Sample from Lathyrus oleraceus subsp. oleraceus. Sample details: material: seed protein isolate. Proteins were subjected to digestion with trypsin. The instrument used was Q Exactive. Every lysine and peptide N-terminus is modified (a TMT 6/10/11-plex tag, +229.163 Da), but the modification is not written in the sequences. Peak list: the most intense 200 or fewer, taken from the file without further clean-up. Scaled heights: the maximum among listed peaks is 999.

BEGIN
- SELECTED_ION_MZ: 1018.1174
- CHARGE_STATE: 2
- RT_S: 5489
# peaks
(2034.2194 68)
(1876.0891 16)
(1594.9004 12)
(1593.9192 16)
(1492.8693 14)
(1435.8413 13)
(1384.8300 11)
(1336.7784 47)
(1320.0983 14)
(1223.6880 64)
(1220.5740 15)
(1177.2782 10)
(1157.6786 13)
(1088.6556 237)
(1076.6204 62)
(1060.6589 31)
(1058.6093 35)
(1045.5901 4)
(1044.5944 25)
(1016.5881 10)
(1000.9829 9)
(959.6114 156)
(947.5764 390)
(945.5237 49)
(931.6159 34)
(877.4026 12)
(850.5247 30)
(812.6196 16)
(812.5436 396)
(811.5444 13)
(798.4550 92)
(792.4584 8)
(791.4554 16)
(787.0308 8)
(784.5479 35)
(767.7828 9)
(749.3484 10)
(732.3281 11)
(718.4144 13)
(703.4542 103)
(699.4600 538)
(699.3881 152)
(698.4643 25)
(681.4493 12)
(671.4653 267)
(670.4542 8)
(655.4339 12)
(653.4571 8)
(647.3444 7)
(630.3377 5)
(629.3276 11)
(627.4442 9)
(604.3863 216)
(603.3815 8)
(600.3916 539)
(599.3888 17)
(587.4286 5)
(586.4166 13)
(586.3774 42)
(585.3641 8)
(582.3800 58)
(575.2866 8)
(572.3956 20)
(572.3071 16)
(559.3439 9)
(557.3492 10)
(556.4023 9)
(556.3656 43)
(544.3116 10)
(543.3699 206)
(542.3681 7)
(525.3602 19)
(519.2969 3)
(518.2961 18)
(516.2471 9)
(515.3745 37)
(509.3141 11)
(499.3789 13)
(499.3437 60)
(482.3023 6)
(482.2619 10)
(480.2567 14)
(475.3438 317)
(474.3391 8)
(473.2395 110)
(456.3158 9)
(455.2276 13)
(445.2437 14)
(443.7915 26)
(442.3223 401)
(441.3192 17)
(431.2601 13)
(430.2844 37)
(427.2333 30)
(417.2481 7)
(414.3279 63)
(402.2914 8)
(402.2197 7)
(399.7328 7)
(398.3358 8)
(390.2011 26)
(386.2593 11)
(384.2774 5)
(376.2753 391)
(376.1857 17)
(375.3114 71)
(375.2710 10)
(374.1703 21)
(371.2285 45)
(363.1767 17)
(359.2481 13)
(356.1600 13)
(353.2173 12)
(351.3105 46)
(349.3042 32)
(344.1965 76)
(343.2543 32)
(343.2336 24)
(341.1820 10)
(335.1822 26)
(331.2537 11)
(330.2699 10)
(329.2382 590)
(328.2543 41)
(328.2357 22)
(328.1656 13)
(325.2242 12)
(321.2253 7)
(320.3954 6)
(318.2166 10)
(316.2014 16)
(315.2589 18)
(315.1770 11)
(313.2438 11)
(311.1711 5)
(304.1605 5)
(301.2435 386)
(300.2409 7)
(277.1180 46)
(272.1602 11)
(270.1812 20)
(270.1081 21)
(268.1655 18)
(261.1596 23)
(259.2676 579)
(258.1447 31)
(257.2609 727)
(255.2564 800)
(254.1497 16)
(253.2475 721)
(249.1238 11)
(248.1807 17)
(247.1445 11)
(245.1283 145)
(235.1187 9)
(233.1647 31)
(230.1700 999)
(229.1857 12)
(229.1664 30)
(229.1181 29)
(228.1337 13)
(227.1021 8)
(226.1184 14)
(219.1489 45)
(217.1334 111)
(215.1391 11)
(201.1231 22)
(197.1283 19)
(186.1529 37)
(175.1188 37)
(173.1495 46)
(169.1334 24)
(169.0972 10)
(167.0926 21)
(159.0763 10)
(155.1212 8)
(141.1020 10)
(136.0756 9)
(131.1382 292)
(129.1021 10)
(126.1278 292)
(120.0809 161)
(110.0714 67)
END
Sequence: VLTGVLFEPFVEVK
Estimated confidence: confident
Competing matches: n/a
Mods: only the fixed ones
Chemical formula: C93[13C]8H161N17[15N]2O24
Theoretical neutral mass: 2034.2171 Da
Matched intensity: 63%
Bonds covered: 13 of 13
Observed mass: 2034.220 Da
Order not shown by the fragments: none
Peak assignments: 120.0809 is imm. F | 126.1278 is reporter ion | 131.1382 is reporter ion | 159.0763 is internal-TG | 197.1283 is internal-LT-H2O | 201.1231 is internal-VE-CO | 215.1391 is internal-LT | 217.1334 is internal-PF-CO | 219.1489 is internal-FV-CO | 227.1021 is internal-EP | 229.1181 is internal-VE | 230.1700 is whole tag | 233.1647 is internal-LF-CO | 245.1283 is internal-PF | 247.1445 is internal-FV | 249.1238 is internal-FE-CO | 254.1497 is internal-LTG-H2O | 258.1447 is internal-TGV | 261.1596 is internal-LF | 270.1812 is internal-GVL | 272.1602 is internal-LTG | 277.1180 is internal-FE | 301.2435 is a1 | 329.2382 is b1 | 344.1965 is internal-PFV | 356.1600 is internal-FEP-H2O | 359.2481 is y1-NH3 | 371.2285 is internal-LTGV | 374.1703 is internal-FEP | 376.1857 is internal-FVE | 376.2753 is y1 | 390.2011 is internal-LFE | 414.3279 is a2 | 417.2481 is internal-GVLF | 442.3223 is b2 | 473.2395 is internal-EPFV | 475.3438 is y2 | 515.3745 is a3 | 525.3602 is b3-H2O | 543.3699 is b3 | 572.3071 is internal-PFVEV | 572.3956 is a4 | 582.3800 is b4-H2O | 586.3774 is y3-H2O | 600.3916 is b4 | 604.3863 is y3 | 671.4653 is a5 | 681.4493 is b5-H2O | 699.4600 is b5 | 703.4542 is y4 | 784.5479 is a6 | 812.5436 is b6 | 850.5247 is y5 | 931.6159 is a7 | 947.5764 is y6 | 959.6114 is b7 | 1058.6093 is y7-H2O | 1060.6589 is a8 | 1076.6204 is y7 | 1088.6556 is b8 | 1223.6880 is y8 | 1336.7784 is y9 | 1435.8413 is y10 | 1492.8693 is y11 | 1593.9192 is y12